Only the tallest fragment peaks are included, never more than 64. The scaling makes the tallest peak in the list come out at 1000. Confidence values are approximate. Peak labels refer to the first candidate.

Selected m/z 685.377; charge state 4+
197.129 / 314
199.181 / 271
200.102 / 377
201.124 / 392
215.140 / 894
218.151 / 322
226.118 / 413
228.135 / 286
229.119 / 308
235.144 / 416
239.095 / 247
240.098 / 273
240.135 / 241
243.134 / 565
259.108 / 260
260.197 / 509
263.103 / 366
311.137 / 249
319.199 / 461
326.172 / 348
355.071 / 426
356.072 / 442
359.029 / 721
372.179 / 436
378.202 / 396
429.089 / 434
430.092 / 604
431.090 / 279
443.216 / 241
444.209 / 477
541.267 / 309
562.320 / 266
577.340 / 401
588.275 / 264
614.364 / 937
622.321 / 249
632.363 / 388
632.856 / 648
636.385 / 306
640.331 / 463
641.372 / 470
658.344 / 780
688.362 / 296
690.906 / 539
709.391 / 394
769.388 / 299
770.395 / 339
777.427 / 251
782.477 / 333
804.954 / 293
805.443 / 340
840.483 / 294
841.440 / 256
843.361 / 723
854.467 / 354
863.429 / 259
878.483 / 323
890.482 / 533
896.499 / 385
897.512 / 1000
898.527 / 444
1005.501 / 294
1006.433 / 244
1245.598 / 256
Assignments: 260.197 -> y2 +LK | 840.483 -> y8 | 897.512 -> y9 +G | 577.340 -> y12++ +GAK | 641.372 -> y13++ +Q | 690.906 -> y14++ +V | 804.954 -> y16++ +DI | 878.483 -> y17++ +F | 215.140 -> b2 +TL | 658.344 -> b6 | 378.202 -> b7++ +P | 854.467 -> b8 +V | 1245.598 -> b11 +EFD | 632.856 -> y13-NH3++ | 197.129 -> b2-H2O | 640.331 -> b6-H2O | 326.172 -> internal EPV | 444.209 -> internal KEGE
First choice: TLKEGEPVEFDIVQGAKGPQAANVLK (confidence 99%)
Molecular formula: C122H200N32O39
Protein: DNA-binding transcriptional repressor (cspE, A0A0K2GBE9)
Protein positions: 41-66
Organism: Nitrospira moscoviensis
Precursor neutral mass: 2737.479 Da
Residues the ladder does not order: T1-L2, K3-E6, G15-K17, P19-V24, L25-K26

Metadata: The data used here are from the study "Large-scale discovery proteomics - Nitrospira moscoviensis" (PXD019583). The analysed material came from Nitrospira moscoviensis. Sample details: strain: M-1; genome: NZ_CP011801.1; material: cells; medium: NOB mineral salts medium with nitrite; setting: membrane bioreactor, steady state; extract: membrane protein fraction (DDM solubilised). Protease used: trypsin. For these measurements the instrument was Q Exactive.